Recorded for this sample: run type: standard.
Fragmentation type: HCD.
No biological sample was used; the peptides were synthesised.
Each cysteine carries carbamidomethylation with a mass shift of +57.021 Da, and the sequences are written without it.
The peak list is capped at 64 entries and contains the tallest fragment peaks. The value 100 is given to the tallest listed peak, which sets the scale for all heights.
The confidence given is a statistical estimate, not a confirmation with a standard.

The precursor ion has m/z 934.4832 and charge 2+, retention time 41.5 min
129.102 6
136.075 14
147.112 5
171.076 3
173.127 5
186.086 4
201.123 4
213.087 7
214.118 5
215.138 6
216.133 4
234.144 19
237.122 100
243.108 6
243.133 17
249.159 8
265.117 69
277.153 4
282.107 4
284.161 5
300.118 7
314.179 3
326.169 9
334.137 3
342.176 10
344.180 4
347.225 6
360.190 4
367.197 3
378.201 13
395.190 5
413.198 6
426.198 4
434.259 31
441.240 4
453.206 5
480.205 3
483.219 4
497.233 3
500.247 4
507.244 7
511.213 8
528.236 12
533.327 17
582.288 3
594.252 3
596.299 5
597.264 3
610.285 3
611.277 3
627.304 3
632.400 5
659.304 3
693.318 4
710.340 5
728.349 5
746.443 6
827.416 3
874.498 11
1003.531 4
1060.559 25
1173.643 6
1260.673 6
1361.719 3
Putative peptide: TYIETSIGEGANVVSLSK (99%)
Modifications: none
Explained intensity: 76%
Bond coverage: 15 of 17
Measured neutral mass: 1866.952 Da
Peaks accounted for:
mz,ion
129.102,y1-18
136.075,immonium Y
147.112,y1
173.127,int SI-28
186.086,int AN
201.123,int SI
214.118,int NV
215.138,int IE-28
216.133,y2-18
234.144,y2
237.122,a2
243.108,int GAN
243.133,int IE
249.159,int YI-28
265.117,b2
277.153,int YI
326.169,int IET-18
342.176,int GANV
344.180,int IET
347.225,y3
360.190,b3-18
378.201,b3
434.259,y4
507.244,b4
533.327,y5
632.400,y6
746.443,y7
874.498,y9
1003.531,y10
1060.559,y11
1173.643,y12
1260.673,y13
1361.719,y14